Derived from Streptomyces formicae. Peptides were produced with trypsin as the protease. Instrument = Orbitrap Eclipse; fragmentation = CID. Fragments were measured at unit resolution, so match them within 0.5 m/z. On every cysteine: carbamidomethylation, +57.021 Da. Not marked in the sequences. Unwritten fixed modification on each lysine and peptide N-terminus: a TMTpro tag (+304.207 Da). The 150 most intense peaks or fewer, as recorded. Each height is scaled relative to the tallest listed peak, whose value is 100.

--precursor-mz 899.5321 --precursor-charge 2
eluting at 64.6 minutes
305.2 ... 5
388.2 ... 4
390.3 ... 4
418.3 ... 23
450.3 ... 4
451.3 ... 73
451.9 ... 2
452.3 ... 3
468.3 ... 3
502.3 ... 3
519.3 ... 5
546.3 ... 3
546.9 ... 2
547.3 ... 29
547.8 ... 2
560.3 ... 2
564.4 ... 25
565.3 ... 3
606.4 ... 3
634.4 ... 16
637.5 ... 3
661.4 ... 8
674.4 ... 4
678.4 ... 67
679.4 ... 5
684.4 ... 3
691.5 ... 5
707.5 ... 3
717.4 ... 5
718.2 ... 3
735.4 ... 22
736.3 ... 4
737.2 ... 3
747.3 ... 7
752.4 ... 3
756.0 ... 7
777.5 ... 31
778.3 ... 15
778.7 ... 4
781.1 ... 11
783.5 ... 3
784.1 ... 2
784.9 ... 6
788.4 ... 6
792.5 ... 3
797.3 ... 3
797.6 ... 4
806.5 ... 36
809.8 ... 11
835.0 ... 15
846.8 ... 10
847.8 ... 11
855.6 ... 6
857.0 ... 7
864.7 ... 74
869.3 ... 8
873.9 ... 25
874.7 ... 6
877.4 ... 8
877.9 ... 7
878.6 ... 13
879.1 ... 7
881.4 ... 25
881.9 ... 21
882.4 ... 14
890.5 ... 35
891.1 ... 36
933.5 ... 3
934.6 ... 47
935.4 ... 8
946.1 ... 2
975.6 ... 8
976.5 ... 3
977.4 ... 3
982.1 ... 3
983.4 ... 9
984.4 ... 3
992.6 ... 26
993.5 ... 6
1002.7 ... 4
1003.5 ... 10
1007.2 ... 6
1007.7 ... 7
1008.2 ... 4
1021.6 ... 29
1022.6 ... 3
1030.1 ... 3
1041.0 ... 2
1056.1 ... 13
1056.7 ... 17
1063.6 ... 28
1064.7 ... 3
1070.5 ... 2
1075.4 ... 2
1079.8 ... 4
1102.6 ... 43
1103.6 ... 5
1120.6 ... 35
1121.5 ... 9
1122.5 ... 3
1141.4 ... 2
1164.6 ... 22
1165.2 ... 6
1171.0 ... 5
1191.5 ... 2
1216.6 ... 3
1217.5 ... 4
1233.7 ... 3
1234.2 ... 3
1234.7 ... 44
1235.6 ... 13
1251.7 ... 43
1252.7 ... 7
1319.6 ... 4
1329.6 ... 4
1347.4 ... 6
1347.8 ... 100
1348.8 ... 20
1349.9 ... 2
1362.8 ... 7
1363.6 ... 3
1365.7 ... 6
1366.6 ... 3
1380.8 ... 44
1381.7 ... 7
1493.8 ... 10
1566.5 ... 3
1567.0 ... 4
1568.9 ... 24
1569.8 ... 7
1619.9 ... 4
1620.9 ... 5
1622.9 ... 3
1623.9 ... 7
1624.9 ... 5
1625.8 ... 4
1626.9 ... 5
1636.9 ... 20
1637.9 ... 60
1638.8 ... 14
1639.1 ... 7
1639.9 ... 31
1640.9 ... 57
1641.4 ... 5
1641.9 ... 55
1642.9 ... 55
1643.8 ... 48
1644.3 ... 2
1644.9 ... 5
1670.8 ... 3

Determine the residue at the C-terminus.
K, that is, lysine.

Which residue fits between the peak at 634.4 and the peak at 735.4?
Delta = 101.0; match: threonine (T) (residue mass 101.0).

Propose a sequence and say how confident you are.
1) LESTAQSVNIK (confidence 99%)

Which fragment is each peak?
451.3 y1
564.4 y2
678.4 y3
777.5 y4
864.7 y5
992.6 y6
1063.6 y7
1164.6 y8
1251.7 y9
1380.8 y10
418.3 b1
547.3 b2
634.4 b3
735.4 b4
806.5 b5
934.6 b6
1021.6 b7
1120.6 b8
1234.7 b9
1347.8 b10
661.4 y3-NH3
975.6 y6-NH3
1233.7 y9-H2O
1362.8 y10-H2O
717.4 b4-H2O
788.4 b5-H2O
1003.5 b7-H2O
1102.6 b8-H2O
1216.6 b9-H2O
1217.5 b9-NH3
1329.6 b10-H2O
390.3 a1
519.3 a2
606.4 a3
707.5 a4
890.5 parent-H2O^2
565.3 y2 isotope
679.4 y3 isotope
718.2 b4-H2O isotope
736.3 b4 isotope
778.3 y4 isotope
935.4 b6 isotope
976.5 y6-NH3 isotope
993.5 y6 isotope
1022.6 b7 isotope
1064.7 y7 isotope
1121.5 b8 isotope
1235.6 b9 isotope
1252.7 y9 isotope
1348.8 b10 isotope
1381.7 y10 isotope

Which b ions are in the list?
b1, b2, b3, b4, b5, b6, b7, b8, b9 and b10.

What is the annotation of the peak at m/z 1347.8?
The ion at m/z 1347.8 is b10, corresponding to the first 10 residues (LESTAQSVNI), charge 1+.